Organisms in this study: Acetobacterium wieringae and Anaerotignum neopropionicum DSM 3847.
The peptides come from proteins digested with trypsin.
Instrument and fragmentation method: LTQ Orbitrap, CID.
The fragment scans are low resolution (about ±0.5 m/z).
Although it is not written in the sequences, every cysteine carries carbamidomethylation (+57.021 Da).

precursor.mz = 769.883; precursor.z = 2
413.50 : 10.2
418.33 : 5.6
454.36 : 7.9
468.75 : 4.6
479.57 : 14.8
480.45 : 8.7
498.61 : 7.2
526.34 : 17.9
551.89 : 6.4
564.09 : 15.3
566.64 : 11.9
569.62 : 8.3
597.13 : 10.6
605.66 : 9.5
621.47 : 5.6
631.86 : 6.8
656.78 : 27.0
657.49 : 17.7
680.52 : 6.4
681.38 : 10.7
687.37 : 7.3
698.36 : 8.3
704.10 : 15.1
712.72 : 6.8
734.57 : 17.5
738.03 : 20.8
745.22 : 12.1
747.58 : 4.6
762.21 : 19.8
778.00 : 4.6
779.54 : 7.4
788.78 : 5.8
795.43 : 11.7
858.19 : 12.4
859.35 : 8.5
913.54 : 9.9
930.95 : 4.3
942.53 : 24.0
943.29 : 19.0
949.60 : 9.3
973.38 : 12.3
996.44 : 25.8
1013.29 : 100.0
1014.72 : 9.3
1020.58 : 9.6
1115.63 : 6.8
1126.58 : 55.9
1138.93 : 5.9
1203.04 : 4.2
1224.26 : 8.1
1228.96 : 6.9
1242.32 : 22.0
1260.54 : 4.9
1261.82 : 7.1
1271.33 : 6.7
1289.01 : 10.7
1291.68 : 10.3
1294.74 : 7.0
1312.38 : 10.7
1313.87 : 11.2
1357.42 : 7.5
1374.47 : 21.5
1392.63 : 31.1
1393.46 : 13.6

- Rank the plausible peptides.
    ILADLAM(+15.99)NDSNAFK (confident)

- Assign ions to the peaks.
  - 413.50: b4
- 526.34: b5
- 564.09: y10^2+
- 597.13: b6
- 621.47: y11^2+
- 656.78: y12^2+
- 681.38: y6
- 795.43: y7
- 942.53: y8
- 973.38: b9
- 996.44: y9-NH3
- 1013.29: y9
- 1126.58: y10
- 1294.74: y12-H2O
- 1312.38: y12
- 1392.63: b13
- 1393.46: b13 M+1

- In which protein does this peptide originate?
  Large ribosomal subunit protein bL20 (rplT, A0A5D0WJ32, Acetobacterium wieringae), residues 94 to 107.

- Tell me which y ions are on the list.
  y6, y7, y8, y9, y10, y11 and y12.

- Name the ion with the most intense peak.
  m/z 1013.29: y9, the last 9 residues (AMNDSNAFK), charge 1+.